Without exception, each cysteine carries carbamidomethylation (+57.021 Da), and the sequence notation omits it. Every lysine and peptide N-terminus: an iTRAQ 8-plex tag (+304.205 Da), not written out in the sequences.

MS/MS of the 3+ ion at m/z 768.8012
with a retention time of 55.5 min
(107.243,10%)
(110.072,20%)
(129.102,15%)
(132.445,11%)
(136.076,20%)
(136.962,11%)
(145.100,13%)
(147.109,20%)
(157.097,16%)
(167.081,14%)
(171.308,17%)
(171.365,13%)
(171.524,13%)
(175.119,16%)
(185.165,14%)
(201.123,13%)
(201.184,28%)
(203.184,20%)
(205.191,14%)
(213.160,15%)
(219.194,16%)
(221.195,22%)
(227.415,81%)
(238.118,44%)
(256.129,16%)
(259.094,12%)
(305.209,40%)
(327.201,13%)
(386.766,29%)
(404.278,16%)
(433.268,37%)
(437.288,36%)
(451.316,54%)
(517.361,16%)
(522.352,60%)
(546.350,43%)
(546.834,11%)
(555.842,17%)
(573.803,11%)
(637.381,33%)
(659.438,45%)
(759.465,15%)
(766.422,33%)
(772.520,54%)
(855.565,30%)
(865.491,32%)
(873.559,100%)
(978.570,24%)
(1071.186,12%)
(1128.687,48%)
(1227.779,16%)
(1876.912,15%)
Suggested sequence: QLLLTPSAVVIVEDAK (prob. 99%)
Monoisotopic mass: 2303.3926 Da
Bonds covered: 12 of 15
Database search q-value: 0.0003
Observed mass: 2303.382 Da
Residues the ladder does not order: P6-A8
Ion assignments:
(107.243,10%) ?
(110.072,20%) ?
(129.102,15%) ?
(132.445,11%) ?
(136.076,20%) ?
(136.962,11%) ?
(145.100,13%) ?
(147.109,20%) ?
(157.097,16%) ?
(167.081,14%) ?
(171.308,17%) ?
(171.365,13%) ?
(171.524,13%) ?
(175.119,16%) ?
(185.165,14%) int VI-CO
(201.123,13%) ?
(201.184,28%) ?
(203.184,20%) ?
(205.191,14%) ?
(213.160,15%) int VI
(219.194,16%) ?
(221.195,22%) ?
(227.415,81%) ?
(238.118,44%) int PSA-H2O
(256.129,16%) int PSA
(259.094,12%) ?
(305.209,40%) cleaved tag
(327.201,13%) ?
(386.766,29%) ?
(404.278,16%) ?
(433.268,37%) b(1)
(437.288,36%) ?
(451.316,54%) y(1)
(517.361,16%) ?
(522.352,60%) y(2)
(546.350,43%) b(2)
(546.834,11%) ?
(555.842,17%) ?
(573.803,11%) ?
(637.381,33%) y(3)
(659.438,45%) b(3)
(759.465,15%) ?
(766.422,33%) y(4)
(772.520,54%) b(4)
(855.565,30%) b(5)-H2O
(865.491,32%) y(5)
(873.559,100%) b(5)
(978.570,24%) y(6)
(1071.186,12%) ?
(1128.687,48%) b(8)
(1227.779,16%) ?
(1876.912,15%) ?

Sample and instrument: The analysed material came from Capra hircus. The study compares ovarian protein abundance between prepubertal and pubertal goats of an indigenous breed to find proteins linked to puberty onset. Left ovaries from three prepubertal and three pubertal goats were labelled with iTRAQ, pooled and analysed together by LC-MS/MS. Experimental condition: strain: Anhui white goat; material: ovary; itraq mix: prepubertal and pubertal ovaries. Digestion was done with trypsin. MS used: Q Exactive HF.